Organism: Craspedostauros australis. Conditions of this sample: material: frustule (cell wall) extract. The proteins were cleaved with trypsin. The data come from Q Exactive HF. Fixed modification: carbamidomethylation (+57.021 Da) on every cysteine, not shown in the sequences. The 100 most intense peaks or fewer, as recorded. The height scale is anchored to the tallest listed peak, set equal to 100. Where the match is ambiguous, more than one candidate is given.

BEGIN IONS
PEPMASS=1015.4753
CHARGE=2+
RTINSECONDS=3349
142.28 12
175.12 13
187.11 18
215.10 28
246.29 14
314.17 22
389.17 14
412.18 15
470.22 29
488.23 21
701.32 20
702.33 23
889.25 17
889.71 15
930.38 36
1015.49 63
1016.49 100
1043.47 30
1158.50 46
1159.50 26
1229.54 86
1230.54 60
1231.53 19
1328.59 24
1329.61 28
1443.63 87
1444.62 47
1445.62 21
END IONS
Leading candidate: VDVSSVDVADINDEYFSR
Match probability: 0.99
PTMs: none | Cleavages seen: 11 of 17 | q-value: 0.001 | Order not shown by the fragments: V1-D2, N12-D13, E14-S17
Interpreted peaks:
y_1 175.12
y_5 701.32
y_7 930.38
y_8 1043.47
y_9 1158.50
y_10 1229.54
y_11 1328.59
y_12 1443.63
b_2 215.10
b_3 314.17
b_5 488.23
b_7 702.33
b_13 1329.61
b_5-18 470.22
a_2 187.11
y_9+i 1159.50
y_10+i 1230.54
y_10+2i 1231.53
y_12+i 1444.62
y_12+2i 1445.62